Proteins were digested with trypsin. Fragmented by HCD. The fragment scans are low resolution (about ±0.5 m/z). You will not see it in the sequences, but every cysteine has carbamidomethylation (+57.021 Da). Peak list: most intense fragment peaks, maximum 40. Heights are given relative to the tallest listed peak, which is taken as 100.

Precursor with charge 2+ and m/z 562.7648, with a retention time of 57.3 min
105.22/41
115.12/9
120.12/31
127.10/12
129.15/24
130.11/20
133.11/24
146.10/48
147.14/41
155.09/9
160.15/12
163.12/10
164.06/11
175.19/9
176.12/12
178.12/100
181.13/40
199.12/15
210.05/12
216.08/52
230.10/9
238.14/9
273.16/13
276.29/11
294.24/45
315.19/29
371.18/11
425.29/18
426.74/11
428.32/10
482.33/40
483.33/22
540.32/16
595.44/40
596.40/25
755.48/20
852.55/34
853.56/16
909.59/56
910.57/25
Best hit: SQGPCLGMFK (99%)
Elemental formula: C48H77N13O14S2 | Theoretical neutral mass: 1123.5154 Da | Precursor error: -0.3 ppm | Bond coverage: 7 of 9 | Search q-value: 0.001 | Cleavage: one end was not made by the enzyme
Peaks accounted for:
105.22/41 unknown
115.12/9 unknown
120.12/31 imm. F
127.10/12 unknown
129.15/24 y1-H2O
130.11/20 unknown
133.11/24 unknown
146.10/48 unknown
147.14/41 unknown
155.09/9 unknown
160.15/12 unknown
163.12/10 unknown
164.06/11 unknown
175.19/9 unknown
176.12/12 unknown
178.12/100 unknown
181.13/40 unknown
199.12/15 b2-NH3
210.05/12 unknown
216.08/52 b2
230.10/9 unknown
238.14/9 unknown
273.16/13 b3
276.29/11 y2-H2O
294.24/45 y2
315.19/29 unknown
371.18/11 unknown
425.29/18 y3
426.74/11 y7++
428.32/10 unknown
482.33/40 y4
483.33/22 unknown
540.32/16 unknown
595.44/40 y5
596.40/25 unknown
755.48/20 y6
852.55/34 y7
853.56/16 y7 iso1
909.59/56 y8
910.57/25 y8 iso1